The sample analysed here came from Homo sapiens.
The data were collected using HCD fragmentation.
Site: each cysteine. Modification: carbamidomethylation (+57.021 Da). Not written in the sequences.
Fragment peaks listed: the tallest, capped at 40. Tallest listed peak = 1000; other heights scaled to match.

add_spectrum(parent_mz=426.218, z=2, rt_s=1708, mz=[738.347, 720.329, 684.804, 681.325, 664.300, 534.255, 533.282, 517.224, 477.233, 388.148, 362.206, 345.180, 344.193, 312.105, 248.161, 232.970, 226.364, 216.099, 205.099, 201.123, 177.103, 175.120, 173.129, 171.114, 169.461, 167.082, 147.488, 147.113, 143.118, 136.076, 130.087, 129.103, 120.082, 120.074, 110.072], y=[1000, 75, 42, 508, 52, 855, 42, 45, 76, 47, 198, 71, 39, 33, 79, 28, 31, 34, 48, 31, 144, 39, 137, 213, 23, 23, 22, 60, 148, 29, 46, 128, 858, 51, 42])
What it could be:
- LGFGDNTK | 0.99
PTMs: none; Matched intensity: 89%; Precursor neutral mass: 850.421 Da
Peak labels: 120.082 immonium F, 129.103 y1-H2O, 130.087 y1-NH3, 143.118 a2, 147.113 y1, 171.114 b2, 177.103 internal GF-CO, 205.099 internal GF, 216.099 internal NT, 248.161 y2, 344.193 y3-H2O, 345.180 y3-NH3, 362.206 y3, 388.148 internal GDNT, 477.233 y4, 517.224 y5-NH3, 534.255 y5, 664.300 y6-NH3, 681.325 y6, 720.329 y7-H2O, 738.347 y7